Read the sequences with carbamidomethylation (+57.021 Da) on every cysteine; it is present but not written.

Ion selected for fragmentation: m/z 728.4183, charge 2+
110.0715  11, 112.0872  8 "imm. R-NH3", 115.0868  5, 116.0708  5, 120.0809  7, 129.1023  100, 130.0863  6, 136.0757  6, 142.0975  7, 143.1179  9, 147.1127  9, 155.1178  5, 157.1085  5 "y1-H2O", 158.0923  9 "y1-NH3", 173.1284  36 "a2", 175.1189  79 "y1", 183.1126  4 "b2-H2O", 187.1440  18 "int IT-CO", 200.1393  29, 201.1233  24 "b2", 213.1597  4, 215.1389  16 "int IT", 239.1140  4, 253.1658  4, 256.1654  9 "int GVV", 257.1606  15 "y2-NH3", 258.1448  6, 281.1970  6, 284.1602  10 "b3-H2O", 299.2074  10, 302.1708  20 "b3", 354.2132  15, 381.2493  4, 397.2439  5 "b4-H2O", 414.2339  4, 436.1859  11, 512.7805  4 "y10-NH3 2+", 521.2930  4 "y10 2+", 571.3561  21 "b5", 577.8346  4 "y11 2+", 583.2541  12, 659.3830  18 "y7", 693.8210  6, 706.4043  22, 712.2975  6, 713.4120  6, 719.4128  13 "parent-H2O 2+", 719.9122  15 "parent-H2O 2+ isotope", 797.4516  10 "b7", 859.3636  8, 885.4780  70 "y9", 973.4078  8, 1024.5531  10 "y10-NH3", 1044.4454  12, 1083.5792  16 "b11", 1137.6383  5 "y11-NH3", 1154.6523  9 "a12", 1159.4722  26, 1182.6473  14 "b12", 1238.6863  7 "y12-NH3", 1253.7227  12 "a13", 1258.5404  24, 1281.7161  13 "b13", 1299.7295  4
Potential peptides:
  SITLRPEGTAGVVR | 80%
  SLTLRPEGTAGVVR | 20%
The sequence fits with Ile and with Leu.
Observed mass: 1454.822 Da

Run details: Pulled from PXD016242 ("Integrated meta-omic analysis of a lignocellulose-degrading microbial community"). The sample: organism: SEM1b microbial consortium (Ruminiclostridium thermocellum, Coprothermobacter proteolyticus, Methanothermobacter thermautotrophicus and others); material: cells from culture; medium: spruce cellulose medium; time: 23 h. The protease here was trypsin. MS/MS on Q Exactive, fragmentation by HCD.